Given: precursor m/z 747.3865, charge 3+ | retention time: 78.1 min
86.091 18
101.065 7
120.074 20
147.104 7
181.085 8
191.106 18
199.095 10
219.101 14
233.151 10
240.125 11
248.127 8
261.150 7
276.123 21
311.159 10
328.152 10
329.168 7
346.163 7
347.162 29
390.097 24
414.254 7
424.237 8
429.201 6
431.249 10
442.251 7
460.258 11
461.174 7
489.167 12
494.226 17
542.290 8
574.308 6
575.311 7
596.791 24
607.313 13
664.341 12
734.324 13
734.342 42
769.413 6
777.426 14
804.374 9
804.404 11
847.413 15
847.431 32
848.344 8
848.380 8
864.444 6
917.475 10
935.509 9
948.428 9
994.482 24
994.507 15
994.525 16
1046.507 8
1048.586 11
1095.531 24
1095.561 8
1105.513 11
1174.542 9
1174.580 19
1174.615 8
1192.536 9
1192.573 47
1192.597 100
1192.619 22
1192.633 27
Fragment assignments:
y(10)	1192.597
y(6)	734.342
y(7)	847.431
y(10)-H2O	1174.580
y(8)	994.507
b(7)	777.426
b(5)	607.313
b(6)	664.341
b(10)	1048.586
b(9)-H2O	917.475
b(9)	935.509
y(9)	1095.561
b(8)	864.444
y(5)	574.308
Best match: AFQFLGLSALPTFIC(+57.02)NDVVK (confidence 0.99)
Modifications: carbamidomethylation on C15; Formula: C105H162N24O28S; Calculated monoisotopic mass: 2239.1711 Da; Cleavages seen: 11 of 19; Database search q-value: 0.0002; Neutral mass: 2239.138 Da; Order taken from the database: A1-L5, N16-K20

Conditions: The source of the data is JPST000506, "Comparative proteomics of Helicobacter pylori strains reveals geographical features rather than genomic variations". Sample conditions: organism: Helicobacter pylori. Proteolytic enzyme: trypsin.